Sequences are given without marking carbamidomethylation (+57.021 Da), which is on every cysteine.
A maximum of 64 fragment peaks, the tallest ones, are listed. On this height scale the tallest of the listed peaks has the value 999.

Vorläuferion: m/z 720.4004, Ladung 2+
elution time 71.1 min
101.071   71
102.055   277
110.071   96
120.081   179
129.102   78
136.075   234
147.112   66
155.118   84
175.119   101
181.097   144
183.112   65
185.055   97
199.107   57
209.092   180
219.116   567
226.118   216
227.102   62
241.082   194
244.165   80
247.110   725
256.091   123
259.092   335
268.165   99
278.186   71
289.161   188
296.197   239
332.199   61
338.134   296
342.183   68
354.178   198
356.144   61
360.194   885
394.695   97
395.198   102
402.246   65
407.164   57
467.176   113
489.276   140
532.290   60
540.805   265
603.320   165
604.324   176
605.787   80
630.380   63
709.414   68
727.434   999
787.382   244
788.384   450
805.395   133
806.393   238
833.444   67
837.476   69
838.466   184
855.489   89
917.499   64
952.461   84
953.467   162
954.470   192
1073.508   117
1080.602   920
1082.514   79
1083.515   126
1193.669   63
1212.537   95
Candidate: M[+15.9949]VIPQQPPLTATK
ID confidence: confident, 99%
PTMs: oxidation on M1 | Monoisotopic mass: 1438.7854 Da | Matched intensity: 49% | Bonds covered: 6 of 12 | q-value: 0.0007 | Source protein: Lipoma-preferred partner homolog (Lpp, Q8BFW7) | Location: 165-177 | Species: Mus musculus | Neutral mass: 1438.786 Da | Stretches of unproven order: M1-V2, P4-Q5, P8-T12
Annotated peaks: immonium Q = 101.07, y1-H2O = 129.10, y1 = 147.11, b2-CH4SO = 183.11, a2 = 219.12, PQ internal = 226.12, b2 = 247.11, b3-CH4SO = 296.20, a3 = 332.20, b3-H2O = 342.18, PQQ internal = 354.18, b3 = 360.19, y10-NH3²⁺ = 532.29, y10²⁺ = 540.81, y6 = 630.38, y7 = 727.43, y8-H2O = 837.48, y8-NH3 = 838.47, y8 = 855.49, y10 = 1080.60

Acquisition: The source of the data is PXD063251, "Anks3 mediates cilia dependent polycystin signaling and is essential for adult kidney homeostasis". The sample comes from Mus musculus. Recorded for this sample: strain: Pkd1 flox/flox; Pax8rtTA; TetOCre; material: primary kidney cell culture; extract: anti-Anks3 immunoprecipitate, 75 kDa gel band. Digestion: trypsin. MS instrument: Q Exactive Plus.